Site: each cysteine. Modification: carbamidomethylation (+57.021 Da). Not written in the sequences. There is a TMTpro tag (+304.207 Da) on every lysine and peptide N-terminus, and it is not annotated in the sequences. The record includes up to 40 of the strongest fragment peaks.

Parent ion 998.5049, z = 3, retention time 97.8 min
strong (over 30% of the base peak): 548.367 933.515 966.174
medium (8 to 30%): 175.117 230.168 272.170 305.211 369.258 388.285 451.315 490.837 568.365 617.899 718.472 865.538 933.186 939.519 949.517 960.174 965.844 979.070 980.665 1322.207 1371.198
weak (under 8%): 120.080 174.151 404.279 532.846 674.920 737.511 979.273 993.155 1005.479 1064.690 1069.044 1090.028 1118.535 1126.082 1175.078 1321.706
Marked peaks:
- y1, 451.315
- y2, 548.367
- y4, 718.472
- y5, 865.538
- b1, 737.511
- b1++, 369.258
- b4, 1064.690
- b4++, 532.846
- b5++, 568.365
- b6++, 617.899
- b7++, 674.920
- precursor-H3PO4+++, 965.844
- imm. F, 120.080
- cleaved tag, 305.211
Shortlist:
1) KVVEAVNSDS(ph)DS(ph)EFGIPK (45%)
2) KVVEAVNS(ph)DS(ph)DSEFGIPK (30%)
3) KVVEAVNS(ph)DSDS(ph)EFGIPK (25%)
The fragments leave the site open.
Protein: DNA topoisomerase 2-beta (TOP2B, Q02880)
Location: 1515-1532
Species: Homo sapiens
Precursor neutral mass: 2992.493 Da

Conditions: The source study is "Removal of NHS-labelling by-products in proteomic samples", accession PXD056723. Species listed for the study: Homo sapiens and Bos taurus. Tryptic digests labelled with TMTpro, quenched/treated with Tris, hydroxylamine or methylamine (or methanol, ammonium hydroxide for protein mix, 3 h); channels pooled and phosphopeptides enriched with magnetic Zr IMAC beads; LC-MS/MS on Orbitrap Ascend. Sample details: strain: Expi293; material: cell line tryptic peptides; treatment: pooled quench conditions; extract: phosphopeptide enriched (Zr IMAC); pooled channels: Tris, hydroxylamine, methylamine quench. The peptides result from digestion with trypsin. Setup: Orbitrap Ascend, HCD.